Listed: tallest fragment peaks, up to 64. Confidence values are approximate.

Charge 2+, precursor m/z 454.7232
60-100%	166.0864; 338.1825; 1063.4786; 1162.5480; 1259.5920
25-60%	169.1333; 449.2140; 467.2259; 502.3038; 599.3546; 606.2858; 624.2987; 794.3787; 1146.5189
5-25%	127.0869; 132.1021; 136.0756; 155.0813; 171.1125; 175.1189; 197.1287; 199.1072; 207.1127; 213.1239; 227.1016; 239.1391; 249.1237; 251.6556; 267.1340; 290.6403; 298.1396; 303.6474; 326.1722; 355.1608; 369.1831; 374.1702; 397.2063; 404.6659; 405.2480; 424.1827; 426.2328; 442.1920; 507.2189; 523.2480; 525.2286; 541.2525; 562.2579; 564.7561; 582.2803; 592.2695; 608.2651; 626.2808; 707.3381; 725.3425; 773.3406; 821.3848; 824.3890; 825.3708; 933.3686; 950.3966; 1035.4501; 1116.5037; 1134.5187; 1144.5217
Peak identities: y(1)+ +F (166.0864) | y(2)+ +T (267.1340) | b(2)+ +VP (197.1287) | b(3)+ +E (326.1722) | b(4)+ +A (397.2063) | y(2)-H2O+ (249.1237) | b(6)-H2O+ (523.2480) | b(7)-H2O+ (624.2987) | b(8)-H2O+ (725.3425) | a(2)+ (169.1333) | int PEA (298.1396) | int PEAG (355.1608) | int PEAGS (442.1920)
Putative IDs: {"VPEAGSTTF": "secure"}
Chemical formula: C40H61N9O15
Calculated monoisotopic mass: 907.4287 Da
Precursor error: +3.4 ppm
Backbone bonds with an ion: 5 of 8
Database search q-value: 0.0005

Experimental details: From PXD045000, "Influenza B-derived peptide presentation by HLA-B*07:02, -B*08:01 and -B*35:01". The sample was sourced from Homo sapiens. Sample details: strain: C1R.B*35:01; material: B-lymphoblastoid cells; genotype: transfected with HLA-B*35:01; treatment: uninfected; extract: HLA class I peptides immunopurified with W6/32 antibody; fraction: pool 2. Sample preparation did not include digestion with a protease. Spectra were acquired on Q Exactive.